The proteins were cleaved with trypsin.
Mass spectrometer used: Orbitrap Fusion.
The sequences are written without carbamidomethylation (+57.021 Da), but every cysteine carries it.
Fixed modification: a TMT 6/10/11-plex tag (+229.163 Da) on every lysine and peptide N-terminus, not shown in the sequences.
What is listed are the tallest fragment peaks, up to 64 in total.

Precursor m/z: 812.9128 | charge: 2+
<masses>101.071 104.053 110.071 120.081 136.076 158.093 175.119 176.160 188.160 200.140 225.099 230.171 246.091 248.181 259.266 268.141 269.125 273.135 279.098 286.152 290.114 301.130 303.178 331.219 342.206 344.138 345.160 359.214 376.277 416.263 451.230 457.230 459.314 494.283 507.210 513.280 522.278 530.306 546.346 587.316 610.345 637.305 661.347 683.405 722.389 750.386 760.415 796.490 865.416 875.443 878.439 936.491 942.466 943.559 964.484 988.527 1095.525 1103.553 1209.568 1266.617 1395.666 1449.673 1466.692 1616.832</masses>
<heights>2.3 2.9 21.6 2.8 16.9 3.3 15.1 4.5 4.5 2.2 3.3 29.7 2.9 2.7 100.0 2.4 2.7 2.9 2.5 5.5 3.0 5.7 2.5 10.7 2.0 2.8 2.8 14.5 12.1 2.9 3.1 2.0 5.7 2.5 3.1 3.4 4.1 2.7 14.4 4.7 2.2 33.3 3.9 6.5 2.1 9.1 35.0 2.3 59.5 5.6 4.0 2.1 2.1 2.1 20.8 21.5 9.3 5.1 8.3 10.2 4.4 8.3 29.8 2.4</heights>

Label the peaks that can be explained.
101.071,imm Q
104.053,imm M
136.076,imm Y
158.093,y1-NH3
175.119,y1
230.171,intact tag
246.091,int MN
279.098,int YD
286.152,y2-NH3
303.178,y2
331.219,a1
345.160,int VMN
359.214,b1
416.263,y3
494.283,a2
507.210,int YDID
513.280,y4-NH3
522.278,b2
530.306,y4
637.305,b3
661.347,y5
722.389,a4
750.386,b4
760.415,y6
865.416,b5
875.443,y7
936.491,a6
964.484,b6
988.527,y8
1095.525,b7
1103.553,y9
1209.568,b8
1266.617,y10

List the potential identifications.
EYDIDVMNLQR (prob. 99%)